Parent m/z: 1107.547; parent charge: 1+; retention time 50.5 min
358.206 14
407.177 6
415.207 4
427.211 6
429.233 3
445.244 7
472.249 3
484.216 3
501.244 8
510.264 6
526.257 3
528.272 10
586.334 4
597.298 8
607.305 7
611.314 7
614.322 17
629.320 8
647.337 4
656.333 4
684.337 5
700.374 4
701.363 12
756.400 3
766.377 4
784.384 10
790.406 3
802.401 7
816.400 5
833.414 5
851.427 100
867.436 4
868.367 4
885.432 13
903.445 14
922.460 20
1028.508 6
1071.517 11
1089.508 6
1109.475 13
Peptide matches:
* NAAPFLSTTW: firm, 99%
PTMs: none; Calculated monoisotopic mass: 1106.5397 Da; Share of listed intensity explained: 69%; Bonds covered: 7 of 9; Protein match: Solute carrier family 49 member 4 (SLC49A4, Q96SL1); Measured neutral mass: 1106.540 Da
Identified fragments: 607.305 y5, 851.427 y7, 922.460 y8, 501.244 b5, 614.322 b6, 701.363 b7, 802.401 b8, 903.445 b9, 833.414 y7-H2O, 484.216 b5-NH3, 597.298 b6-NH3, 684.337 b7-NH3, 784.384 b8-H2O, 885.432 b9-H2O, 586.334 a6, 1089.508 parent-H2O, 358.206 internal PFL, 445.244 internal PFLS, 647.337 internal PFLSTT

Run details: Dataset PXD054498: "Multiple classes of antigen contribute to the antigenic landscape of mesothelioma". The sample originates from Homo sapiens. Sample conditions: material: pleural effusion cells; clinical group: epithelioid malignant pleural mesothelioma; extract: HLA class I peptides (W6/32 immunoprecipitation). The experiment did not involve protease digestion of the sample. The instrument in this experiment was Bruker Daltonics timsTOF series.